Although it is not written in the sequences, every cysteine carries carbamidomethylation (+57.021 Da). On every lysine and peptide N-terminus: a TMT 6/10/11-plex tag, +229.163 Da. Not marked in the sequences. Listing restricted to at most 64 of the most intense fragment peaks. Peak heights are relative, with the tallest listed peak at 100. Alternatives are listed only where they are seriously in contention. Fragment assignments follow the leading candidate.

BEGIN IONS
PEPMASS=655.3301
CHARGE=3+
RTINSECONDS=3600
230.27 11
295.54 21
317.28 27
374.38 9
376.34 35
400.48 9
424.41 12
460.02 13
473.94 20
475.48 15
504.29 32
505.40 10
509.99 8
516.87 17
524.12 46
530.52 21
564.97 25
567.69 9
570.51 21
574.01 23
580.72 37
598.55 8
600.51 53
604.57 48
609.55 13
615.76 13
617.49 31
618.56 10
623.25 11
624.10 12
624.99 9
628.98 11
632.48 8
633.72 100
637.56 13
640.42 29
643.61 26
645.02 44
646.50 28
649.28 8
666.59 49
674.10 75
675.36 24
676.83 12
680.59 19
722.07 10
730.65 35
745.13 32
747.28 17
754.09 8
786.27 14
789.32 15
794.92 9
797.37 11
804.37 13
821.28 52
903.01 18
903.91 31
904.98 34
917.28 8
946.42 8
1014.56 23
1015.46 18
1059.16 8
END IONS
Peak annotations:
* 376.34 = y1
* 317.28 = y3++
* 747.28 = y4
* 374.38 = y4++
* 509.99 = y7++
* 424.41 = b2
* 400.48 = b5++
* 946.42 = b6
* 473.94 = b6++
* 530.52 = b7++
* 574.01 = b8++
* 609.55 = b9++
* 666.59 = b10++
* 794.92 = b12++
* 564.97 = b8-H2O++
* 600.51 = b9-H2O++
* 649.28 = p-H2O+++
Assignment: HGMDEFISANPCK (confidence 0.95)
PTMs: only the fixed ones; Explained intensity: 24%; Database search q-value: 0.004; Species: Homo sapiens; Observed mass: 1962.968 Da; Order not shown by the fragments: H1-G2, M3-E5, P11-C12

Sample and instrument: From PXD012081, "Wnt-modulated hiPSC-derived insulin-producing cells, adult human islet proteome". The specimen is from Homo sapiens. Experimental condition: run type: fraction series; material: hiPSC-derived pancreatic endocrine cells and adult pancreatic islets (mixed in TMT pool); extract: basic pH reversed-phase peptide fraction. Proteins were subjected to digestion with trypsin. Fragmentation was carried out by CID, with Orbitrap Fusion as the instrument. Low-resolution MS/MS; allow 0.5 m/z on fragment masses.